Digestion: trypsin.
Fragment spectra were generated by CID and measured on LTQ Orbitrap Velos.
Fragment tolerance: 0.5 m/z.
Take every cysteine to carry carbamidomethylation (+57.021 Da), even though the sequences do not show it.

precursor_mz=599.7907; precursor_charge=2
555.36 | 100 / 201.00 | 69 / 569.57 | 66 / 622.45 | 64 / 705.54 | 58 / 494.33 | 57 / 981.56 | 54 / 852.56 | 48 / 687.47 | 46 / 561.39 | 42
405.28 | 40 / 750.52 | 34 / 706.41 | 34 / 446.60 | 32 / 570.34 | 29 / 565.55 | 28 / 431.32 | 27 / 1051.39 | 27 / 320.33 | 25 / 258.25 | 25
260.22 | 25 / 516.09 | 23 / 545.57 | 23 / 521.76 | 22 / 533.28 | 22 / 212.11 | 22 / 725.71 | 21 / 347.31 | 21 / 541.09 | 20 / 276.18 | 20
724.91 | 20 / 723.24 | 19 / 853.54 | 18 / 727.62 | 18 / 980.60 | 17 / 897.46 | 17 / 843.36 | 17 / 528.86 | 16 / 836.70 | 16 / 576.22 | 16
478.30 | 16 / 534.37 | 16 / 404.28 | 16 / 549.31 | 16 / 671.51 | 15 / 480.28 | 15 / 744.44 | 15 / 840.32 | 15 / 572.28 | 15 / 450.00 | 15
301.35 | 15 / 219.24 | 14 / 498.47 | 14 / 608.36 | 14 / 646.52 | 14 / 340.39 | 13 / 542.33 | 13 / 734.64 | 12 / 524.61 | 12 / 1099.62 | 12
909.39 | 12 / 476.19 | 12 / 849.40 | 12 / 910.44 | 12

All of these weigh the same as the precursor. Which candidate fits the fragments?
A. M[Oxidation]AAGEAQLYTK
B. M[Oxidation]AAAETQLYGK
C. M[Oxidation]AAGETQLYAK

Option: C; peptide: M[Oxidation]AAGETQLYAK.

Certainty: 0.99
Peak identities: 622.45 y5, 494.33 y4, 981.56 b9, 852.56 y7, 347.31 b4, 853.54 y7 M+1, 980.60 y9, 549.31 a6, 219.24 b2, 476.19 b5